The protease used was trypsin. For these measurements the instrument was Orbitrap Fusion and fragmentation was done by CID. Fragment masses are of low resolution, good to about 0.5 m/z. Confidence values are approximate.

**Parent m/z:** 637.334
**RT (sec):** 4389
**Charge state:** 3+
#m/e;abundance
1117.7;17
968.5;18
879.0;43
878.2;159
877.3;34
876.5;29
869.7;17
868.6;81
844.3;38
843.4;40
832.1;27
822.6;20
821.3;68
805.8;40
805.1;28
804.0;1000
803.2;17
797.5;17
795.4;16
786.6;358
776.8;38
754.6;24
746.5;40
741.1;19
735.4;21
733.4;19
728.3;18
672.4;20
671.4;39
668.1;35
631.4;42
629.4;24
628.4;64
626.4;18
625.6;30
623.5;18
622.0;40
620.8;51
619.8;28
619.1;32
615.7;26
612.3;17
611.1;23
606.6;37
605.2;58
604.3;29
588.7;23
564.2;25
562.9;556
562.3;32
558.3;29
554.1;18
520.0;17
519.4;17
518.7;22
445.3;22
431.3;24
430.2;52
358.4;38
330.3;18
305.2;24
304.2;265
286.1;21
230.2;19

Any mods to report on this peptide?
The answer is yes: a TMT 6/10/11-plex tag on the N-terminus, carbamidomethylation on C7 and a TMT 6/10/11-plex tag on K9.

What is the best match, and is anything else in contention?
1) [+229.1629]-QSLIDGC[+57.0215]MK[+229.1629]DER, probability 0.99

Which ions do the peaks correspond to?
804.0 -> b10²⁺ | 562.9 -> y7²⁺ | 786.6 -> b5 | 304.2 -> y2 | 868.6 -> b11²⁺ | 746.5 -> b9²⁺ | 843.4 -> b6 | 671.4 -> b4 | 358.4 -> b1 | 445.3 -> b2 | 672.4 -> b4 isotope

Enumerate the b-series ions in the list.
b1, b2, b4, b5, b6, b9, b10 and b11.

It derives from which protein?
HEAT repeat-containing protein 1 (PAPYR_595, A0ABQ8UVW5), residues 169 to 180.